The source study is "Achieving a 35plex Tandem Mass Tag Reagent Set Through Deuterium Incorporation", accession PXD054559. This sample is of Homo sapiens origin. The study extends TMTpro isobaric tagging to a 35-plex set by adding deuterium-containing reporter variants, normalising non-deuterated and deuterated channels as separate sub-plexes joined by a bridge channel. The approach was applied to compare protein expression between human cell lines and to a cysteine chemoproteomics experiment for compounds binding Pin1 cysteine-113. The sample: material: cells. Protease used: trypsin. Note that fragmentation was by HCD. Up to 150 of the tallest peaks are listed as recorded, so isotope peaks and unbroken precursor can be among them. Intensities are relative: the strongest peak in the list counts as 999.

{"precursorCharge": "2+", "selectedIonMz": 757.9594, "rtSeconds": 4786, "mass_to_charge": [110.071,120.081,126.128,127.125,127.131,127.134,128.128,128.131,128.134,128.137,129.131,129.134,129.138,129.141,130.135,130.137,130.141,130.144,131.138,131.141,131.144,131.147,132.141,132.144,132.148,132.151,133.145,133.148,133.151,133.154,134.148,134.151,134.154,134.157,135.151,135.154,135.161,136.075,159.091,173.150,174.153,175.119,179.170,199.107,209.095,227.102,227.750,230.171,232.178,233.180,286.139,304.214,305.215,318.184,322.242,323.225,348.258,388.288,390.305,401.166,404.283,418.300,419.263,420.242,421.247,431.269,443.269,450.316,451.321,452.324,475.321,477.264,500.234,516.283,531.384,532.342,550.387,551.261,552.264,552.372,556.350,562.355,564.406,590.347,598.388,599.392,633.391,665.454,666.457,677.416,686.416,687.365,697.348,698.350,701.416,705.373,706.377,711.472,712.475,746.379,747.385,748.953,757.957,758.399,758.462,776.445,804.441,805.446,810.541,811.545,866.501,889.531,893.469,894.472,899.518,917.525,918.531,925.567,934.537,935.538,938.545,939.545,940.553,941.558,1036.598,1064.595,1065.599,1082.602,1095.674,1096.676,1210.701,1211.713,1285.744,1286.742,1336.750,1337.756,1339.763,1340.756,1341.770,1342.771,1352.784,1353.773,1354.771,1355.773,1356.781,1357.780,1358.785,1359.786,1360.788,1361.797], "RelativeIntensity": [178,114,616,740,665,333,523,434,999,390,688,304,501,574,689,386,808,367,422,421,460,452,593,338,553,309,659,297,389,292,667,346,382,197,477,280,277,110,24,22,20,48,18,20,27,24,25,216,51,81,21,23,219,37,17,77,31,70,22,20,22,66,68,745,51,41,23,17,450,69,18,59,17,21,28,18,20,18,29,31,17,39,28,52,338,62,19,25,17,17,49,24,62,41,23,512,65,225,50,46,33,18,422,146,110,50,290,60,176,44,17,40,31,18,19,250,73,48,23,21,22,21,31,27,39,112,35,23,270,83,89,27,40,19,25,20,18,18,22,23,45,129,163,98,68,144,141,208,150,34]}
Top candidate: (+304.21)-N(+0.98)GLDVLFK(+304.21) - 0.99
Modified residues: a TMTpro tag on the N-terminus, deamidation on N1 and a TMTpro tag on K8 | Mass error: +2.7 ppm | Matched intensity: 85% | Taxon: Homo sapiens
Ions assigned:
128.134: reporter
130.141: reporter
420.242: b1
127.125: reporter
130.135: reporter
129.131: reporter
134.148: reporter
127.131: reporter
133.145: reporter
126.128: reporter
132.141: reporter
129.141: reporter
132.148: reporter
128.128: reporter
705.373: b4
129.138: reporter
135.151: reporter
131.144: reporter
131.147: reporter
451.321: y1
128.131: reporter
757.957: p++
131.138: reporter
131.141: reporter
128.137: reporter
133.151: reporter
130.137: reporter
134.154: reporter
130.144: reporter
134.151: reporter
598.388: y2
132.144: reporter
127.134: reporter
132.151: reporter
129.134: reporter
133.148: reporter
133.154: reporter
804.441: b5
135.154: reporter
135.161: reporter
1095.674: y7
917.525: b6
711.472: y3
305.215: whole tag
134.157: reporter
810.541: y4
120.081: Imm-F
1064.595: b7
758.462: p++ isotope
1096.676: y7 isotope
918.531: b6 isotope
452.324: y1 isotope
706.377: b4 isotope
599.392: y2 isotope
805.446: b5 isotope
477.264: b2
590.347: b3
421.247: b1 isotope
712.475: y3 isotope
776.445: a5
925.567: y5
811.545: y4 isotope
889.531: a6
562.355: a3
1036.598: a7
1065.599: b7 isotope
687.365: b4-H2O
286.139: internal GLD
899.518: b6-H2O
748.953: p-H2O++